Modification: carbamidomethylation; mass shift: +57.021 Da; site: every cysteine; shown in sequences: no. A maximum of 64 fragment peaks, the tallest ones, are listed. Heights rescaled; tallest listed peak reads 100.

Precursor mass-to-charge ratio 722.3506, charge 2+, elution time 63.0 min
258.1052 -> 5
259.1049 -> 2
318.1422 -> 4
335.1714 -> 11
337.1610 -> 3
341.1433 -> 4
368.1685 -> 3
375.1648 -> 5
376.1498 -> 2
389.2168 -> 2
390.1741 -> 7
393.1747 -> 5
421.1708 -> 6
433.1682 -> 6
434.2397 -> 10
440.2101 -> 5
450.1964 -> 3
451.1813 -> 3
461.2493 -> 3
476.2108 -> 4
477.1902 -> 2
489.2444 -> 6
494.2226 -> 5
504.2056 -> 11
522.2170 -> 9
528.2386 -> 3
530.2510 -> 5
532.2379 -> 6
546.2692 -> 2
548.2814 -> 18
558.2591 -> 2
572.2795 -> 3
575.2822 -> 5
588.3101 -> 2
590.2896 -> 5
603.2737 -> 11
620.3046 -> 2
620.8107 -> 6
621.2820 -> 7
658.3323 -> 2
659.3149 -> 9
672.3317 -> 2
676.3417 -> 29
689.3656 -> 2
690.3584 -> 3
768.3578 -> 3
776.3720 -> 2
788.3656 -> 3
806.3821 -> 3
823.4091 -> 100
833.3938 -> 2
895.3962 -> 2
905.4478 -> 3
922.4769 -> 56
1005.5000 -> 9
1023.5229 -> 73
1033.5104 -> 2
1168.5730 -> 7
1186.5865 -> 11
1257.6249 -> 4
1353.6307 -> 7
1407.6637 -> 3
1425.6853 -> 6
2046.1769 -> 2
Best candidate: ADAYTVFQNVGMK
Estimated confidence: confident
Mods: none | Formula: C64H98N16O20S | Monoisotopic mass: 1442.6864 Da | Cleavages seen: 9 of 12 | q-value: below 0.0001 | Measured neutral mass: 1442.687 Da
Annotation:
258.1052 -> 5 b3
259.1049 -> 2 n/a
318.1422 -> 4 y3-NH3
335.1714 -> 11 y3
337.1610 -> 3 n/a
341.1433 -> 4 n/a
368.1685 -> 3 n/a
375.1648 -> 5 n/a
376.1498 -> 2 n/a
389.2168 -> 2 n/a
390.1741 -> 7 FQN internal
393.1747 -> 5 a4
421.1708 -> 6 b4
433.1682 -> 6 n/a
434.2397 -> 10 y4
440.2101 -> 5 n/a
450.1964 -> 3 n/a
451.1813 -> 3 DAYT internal
461.2493 -> 3 n/a
476.2108 -> 4 n/a
477.1902 -> 2 n/a
489.2444 -> 6 VFQN internal
494.2226 -> 5 a5
504.2056 -> 11 b5-H2O
522.2170 -> 9 b5
528.2386 -> 3 n/a
530.2510 -> 5 n/a
532.2379 -> 6 n/a
546.2692 -> 2 n/a
548.2814 -> 18 y5
558.2591 -> 2 n/a
572.2795 -> 3 n/a
575.2822 -> 5 n/a
588.3101 -> 2 n/a
590.2896 -> 5 n/a
603.2737 -> 11 b6-H2O
620.3046 -> 2 y11-H2O^2+
620.8107 -> 6 y11-NH3^2+
621.2820 -> 7 b6
658.3323 -> 2 n/a
659.3149 -> 9 y6-NH3
672.3317 -> 2 n/a
676.3417 -> 29 y6
689.3656 -> 2 n/a
690.3584 -> 3 n/a
768.3578 -> 3 b7
776.3720 -> 2 n/a
788.3656 -> 3 n/a
806.3821 -> 3 y7-NH3
823.4091 -> 100 y7
833.3938 -> 2 n/a
895.3962 -> 2 n/a
905.4478 -> 3 y8-NH3
922.4769 -> 56 y8
1005.5000 -> 9 n/a
1023.5229 -> 73 y9
1033.5104 -> 2 n/a
1168.5730 -> 7 y10-H2O
1186.5865 -> 11 y10
1257.6249 -> 4 y11
1353.6307 -> 7 n/a
1407.6637 -> 3 n/a
1425.6853 -> 6 n/a
2046.1769 -> 2 n/a

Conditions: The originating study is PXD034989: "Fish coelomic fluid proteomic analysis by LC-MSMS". The proteins had been digested by trypsin. Instrument: timsTOF Pro.